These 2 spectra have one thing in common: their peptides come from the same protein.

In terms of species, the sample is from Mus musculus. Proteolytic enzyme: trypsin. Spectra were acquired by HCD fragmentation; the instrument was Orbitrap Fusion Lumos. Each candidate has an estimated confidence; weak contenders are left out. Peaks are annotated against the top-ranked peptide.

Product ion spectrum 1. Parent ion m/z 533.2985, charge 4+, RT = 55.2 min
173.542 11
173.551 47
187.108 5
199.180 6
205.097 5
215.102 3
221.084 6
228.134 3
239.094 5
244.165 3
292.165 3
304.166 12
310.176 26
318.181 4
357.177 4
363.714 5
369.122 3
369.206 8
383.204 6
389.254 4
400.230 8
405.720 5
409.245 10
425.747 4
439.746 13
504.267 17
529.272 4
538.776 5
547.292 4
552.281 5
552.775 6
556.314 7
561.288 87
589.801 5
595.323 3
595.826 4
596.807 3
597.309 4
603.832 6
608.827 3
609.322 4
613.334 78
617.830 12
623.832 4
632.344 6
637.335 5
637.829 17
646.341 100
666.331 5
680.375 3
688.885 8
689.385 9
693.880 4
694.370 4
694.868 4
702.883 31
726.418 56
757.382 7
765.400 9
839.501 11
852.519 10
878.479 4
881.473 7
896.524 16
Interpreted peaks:
- 310.176: y2
- 409.245: y3
- 556.314: y4
- 613.334: y5
- 726.418: y6
- 363.714: y6^2+
- 839.501: y7
- 896.524: y8
- 529.272: b4
- 666.331: b5
- 765.400: b6
- 383.204: b6^2+
- 878.479: b7
- 439.746: b7^2+
- 504.267: b8^2+
- 561.288: b9^2+
- 617.830: b10^2+
- 646.341: b11^2+
- 702.883: b12^2+
- 292.165: y2-H2O
- 552.281: b9-H2O^2+
- 552.775: b9-NH3^2+
- 608.827: b10-H2O^2+
- 609.322: b10-NH3^2+
- 637.335: b11-H2O^2+
- 637.829: b11-NH3^2+
- 693.880: b12-H2O^2+
- 694.370: b12-NH3^2+
- 205.097: GF internal
- 228.134: NL internal
- 304.166: GFV internal
- 318.181: LGF internal
- 357.177: LEN internal
- 694.868: b12-NH3^2+ M+1
Suggested sequence: RKEDHVLENLGLLGFVYK
Estimated confidence: 0.99

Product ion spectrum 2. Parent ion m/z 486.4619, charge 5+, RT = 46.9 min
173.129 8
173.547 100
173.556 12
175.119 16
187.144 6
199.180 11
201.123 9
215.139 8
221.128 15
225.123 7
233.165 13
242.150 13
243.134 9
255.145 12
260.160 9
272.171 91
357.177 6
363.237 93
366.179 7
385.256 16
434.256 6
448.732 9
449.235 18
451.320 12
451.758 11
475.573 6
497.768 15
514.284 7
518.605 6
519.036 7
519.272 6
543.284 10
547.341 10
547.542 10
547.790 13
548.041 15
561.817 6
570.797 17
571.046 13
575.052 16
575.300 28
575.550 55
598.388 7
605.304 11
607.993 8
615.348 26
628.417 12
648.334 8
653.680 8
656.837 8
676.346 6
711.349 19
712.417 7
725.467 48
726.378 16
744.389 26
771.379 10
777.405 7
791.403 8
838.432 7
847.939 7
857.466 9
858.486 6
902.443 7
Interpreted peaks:
- 175.119: y1
- 272.171: y2
- 385.256: y3
- 615.348: y5
- 744.389: y6
- 857.466: y7
- 497.768: y8^2+
- 561.817: y9^2+
- 726.378: y12^2+
- 607.993: y15^3+
- 653.680: y16^3+
- 242.150: b2
- 357.177: b3
- 648.334: b16^3+
- 255.145: y2-NH3
- 838.432: y14-H2O^2+
- 225.123: b2-NH3
- 777.405: b13-H2O^2+
- 366.179: DLH internal
Suggested sequence: LQDLHKLEEAEKHIEETLPR
Estimated confidence: 0.99

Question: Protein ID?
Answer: Interferon induced protein with tetratricpeptide repeats 1B like 1 (Ifit1bl1, E9PXF7).

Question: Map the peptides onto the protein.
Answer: LQDLHKLEEAEKHIEETLPR (225-244), RKEDHVLENLGLLGFVYK (427-444).

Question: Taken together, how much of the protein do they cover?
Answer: covered=38; length=470 residues; coverage=8%